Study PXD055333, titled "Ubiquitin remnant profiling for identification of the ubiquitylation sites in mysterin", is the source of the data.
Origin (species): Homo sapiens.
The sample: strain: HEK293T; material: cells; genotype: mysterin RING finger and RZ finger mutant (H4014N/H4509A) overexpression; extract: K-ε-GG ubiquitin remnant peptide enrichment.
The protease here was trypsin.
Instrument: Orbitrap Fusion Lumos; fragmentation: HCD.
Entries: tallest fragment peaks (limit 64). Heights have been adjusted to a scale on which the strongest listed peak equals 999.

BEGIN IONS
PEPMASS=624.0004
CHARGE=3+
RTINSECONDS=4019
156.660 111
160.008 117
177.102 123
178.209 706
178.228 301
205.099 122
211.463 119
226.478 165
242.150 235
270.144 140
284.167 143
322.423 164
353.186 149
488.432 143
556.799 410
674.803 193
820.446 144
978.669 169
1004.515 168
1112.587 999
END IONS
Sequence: IQSTVTQPGGKFAFFK[GG], 30%; IQSTVTQPGGK[GG]FAFFK, 30%; something else, 40%
The fragments leave the site open.
Peak annotations (first sequence): b2 242.150; y9(2+) 556.799; y9 1112.587